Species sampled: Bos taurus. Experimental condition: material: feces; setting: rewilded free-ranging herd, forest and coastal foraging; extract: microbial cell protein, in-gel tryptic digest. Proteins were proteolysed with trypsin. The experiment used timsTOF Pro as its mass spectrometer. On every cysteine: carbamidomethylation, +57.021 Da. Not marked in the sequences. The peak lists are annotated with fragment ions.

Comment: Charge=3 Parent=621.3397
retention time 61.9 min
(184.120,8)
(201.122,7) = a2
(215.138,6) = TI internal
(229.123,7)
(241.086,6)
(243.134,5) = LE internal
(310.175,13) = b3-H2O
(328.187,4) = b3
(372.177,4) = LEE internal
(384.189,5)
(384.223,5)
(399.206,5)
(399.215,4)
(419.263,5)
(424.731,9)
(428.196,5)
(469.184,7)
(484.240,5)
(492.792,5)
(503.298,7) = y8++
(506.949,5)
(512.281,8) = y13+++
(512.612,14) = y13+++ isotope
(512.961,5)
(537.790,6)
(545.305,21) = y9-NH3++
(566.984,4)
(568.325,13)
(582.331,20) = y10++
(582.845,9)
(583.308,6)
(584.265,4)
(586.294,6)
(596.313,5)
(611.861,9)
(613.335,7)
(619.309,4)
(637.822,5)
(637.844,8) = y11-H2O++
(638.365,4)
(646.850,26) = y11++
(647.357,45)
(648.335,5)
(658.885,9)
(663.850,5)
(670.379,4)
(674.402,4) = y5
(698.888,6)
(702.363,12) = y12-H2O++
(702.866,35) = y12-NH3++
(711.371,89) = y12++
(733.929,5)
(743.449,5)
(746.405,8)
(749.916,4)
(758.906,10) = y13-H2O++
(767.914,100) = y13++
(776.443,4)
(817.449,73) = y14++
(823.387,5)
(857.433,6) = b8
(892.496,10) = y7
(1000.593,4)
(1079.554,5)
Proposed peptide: EVVLEEGTIAFKNWVK
Confidence: 99%
Modified residues: none
Monoisotopic mass: 1860.9985 Da
Precursor mass error: -0.7 ppm
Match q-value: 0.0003
From protein: Platelet glycoprotein 4 (CD36, P26201)
Location: 41-56
Organism: Bos taurus
Measured neutral mass: 1860.997 Da
Order taken from the database: E1-V2, G7-T8, A10-F11, K12-K16